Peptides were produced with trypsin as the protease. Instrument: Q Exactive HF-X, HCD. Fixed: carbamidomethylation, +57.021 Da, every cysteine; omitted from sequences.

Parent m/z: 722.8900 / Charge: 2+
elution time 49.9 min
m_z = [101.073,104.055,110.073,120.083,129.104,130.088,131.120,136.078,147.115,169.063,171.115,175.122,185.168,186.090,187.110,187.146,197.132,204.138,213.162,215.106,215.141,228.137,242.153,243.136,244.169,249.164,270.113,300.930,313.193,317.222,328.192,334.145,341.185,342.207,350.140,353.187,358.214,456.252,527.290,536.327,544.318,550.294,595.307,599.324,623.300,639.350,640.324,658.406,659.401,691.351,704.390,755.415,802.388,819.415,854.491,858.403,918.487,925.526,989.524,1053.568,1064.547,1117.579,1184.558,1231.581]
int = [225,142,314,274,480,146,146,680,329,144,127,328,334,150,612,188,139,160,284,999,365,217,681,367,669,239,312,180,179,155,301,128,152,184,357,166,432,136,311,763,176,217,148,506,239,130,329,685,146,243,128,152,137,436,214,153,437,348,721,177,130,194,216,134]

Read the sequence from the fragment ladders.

A precursor at m/z 722.8900 with charge 2+ means a neutral mass of 1443.765 Da.

y series, C-terminal end first, starting from the mass of water plus a proton (19.018):
y1 147.115: +128.097 = K
y2 244.169: +97.054 = P
y3 358.214: +114.045 = N
y5 544.318: +186.104 = a mass that would fit S + V
y6 691.351: +147.033 = M(+15.99)
y7 819.415: +128.064 = Q
y8 918.487: +99.072 = V
y9 989.524: +71.037 = A
y10 1117.579: +128.055 = Q
Last y -> MH+ (whole peptide): 327.19 = residues left unassigned

The b-ion series, read from the N-terminus, with a start of 1.007 (one proton):
b2 215.106: +214.099 = a mass that would fit D + V
b3 328.192: +113.086 = L/I
b4 456.252: +128.060 = Q
b5 527.290: +71.038 = A

Result: <gap 214.099>LQAVQM[Oxidation]<gap 186.104>NPK, incomplete where a mass is shown. L stands for leucine or isoleucine, which have the same mass.

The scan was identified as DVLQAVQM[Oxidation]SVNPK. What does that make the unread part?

214.099 = DV (calculated 214.095)
186.104 = SV (calculated 186.100)
Total: 1443.739 Da calculated, 1443.765 Da from the precursor.

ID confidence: 99%
Peak identities:
101.07: imm. Q
104.06: imm. M
129.10: y(1)-18
130.09: y(1)-17
147.12: y(1)
187.11: a(2)
215.11: b(2)
244.17: y(2)
313.19: int. LQA
328.19: b(3)
334.15: int. M[Oxidation]SV
341.19: y(3)-17
358.21: y(3)
456.25: b(4)
527.29: b(5)
544.32: y(5)
550.29: y(10)-18^2
691.35: y(6)
755.42: y(7)-64
802.39: y(7)-17
819.42: y(7)
854.49: y(8)-64
918.49: y(8)
925.53: y(9)-64
989.52: y(9)
1117.58: y(10)